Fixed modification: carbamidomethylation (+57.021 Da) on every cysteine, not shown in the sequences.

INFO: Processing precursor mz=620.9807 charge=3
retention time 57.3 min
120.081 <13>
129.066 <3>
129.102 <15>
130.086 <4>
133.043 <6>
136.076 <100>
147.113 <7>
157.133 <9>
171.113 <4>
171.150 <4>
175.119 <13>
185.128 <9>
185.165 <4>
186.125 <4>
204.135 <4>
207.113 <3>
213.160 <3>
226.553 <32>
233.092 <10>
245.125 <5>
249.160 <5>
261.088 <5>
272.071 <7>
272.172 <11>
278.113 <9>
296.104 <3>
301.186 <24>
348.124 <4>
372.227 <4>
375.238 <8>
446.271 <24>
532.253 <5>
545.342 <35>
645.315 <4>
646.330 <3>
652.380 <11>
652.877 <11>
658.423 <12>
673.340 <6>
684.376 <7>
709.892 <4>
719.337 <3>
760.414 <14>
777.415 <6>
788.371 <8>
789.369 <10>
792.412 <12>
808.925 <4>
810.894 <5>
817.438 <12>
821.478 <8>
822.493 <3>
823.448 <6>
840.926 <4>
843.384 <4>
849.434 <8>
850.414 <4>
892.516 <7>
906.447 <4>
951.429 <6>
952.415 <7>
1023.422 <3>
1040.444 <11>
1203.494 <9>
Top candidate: YNTDM[Oxidation]RTAAYIVAISR
Est. probability: 0.99
Formula: C80H129N23O26S | Mass error: +0.2 ppm | Explained intensity: 55% | Source protein: Glutamate dehydrogenase (Ferpe_1357, H9UD41) | Position in protein: 399-414 | Species: Fervidobacterium pennivorans | Observed mass: 1859.920 Da | Residues whose order the peaks leave open: T3-D4, M5-A8, I14-S15
Annotation:
175.119 y1
375.238 y3
446.271 y4
545.342 y5
658.423 y6
892.516 y8
684.376 y12++
792.412 y14++
849.434 y15++
278.113 b2
1040.444 b9
245.125 y2-NH3
652.380 y12-CH4SO++
760.414 y14-CH4SO++
817.438 y15-CH4SO++
840.926 y15-NH3++
261.088 b2-NH3
1023.422 b9-NH3
157.133 int. AI-CO
171.113 int. VA
185.128 int. AI
185.165 int. IV-CO
213.160 int. IV
136.076 immonium Y
652.877 y12-CH4SO++ isotope

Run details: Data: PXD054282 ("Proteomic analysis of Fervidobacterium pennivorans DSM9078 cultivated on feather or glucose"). The sample originates from Fervidobacterium pennivorans DSM 9078. Experimental condition: strain: DSM 9078; genome: CP003260. Enzyme: trypsin. The experiment used Orbitrap Exploris 480 as its mass spectrometer.